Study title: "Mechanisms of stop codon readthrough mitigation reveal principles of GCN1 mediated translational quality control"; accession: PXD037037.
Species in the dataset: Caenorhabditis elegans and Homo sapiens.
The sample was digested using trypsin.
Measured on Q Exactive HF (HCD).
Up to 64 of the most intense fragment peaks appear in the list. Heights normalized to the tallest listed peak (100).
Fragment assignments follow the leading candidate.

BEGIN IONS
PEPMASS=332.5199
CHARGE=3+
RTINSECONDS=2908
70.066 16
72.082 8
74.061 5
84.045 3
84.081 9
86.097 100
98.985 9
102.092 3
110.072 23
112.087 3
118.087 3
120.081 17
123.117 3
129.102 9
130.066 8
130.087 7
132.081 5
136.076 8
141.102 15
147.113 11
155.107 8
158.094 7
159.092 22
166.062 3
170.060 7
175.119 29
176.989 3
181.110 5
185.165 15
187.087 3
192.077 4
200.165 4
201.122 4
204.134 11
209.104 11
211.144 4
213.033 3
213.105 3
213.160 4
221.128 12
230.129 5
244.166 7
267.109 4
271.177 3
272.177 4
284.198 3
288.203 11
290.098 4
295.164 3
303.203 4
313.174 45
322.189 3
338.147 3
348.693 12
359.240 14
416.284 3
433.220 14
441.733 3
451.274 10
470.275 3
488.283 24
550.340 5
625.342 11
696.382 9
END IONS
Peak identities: -
Sequence: not identified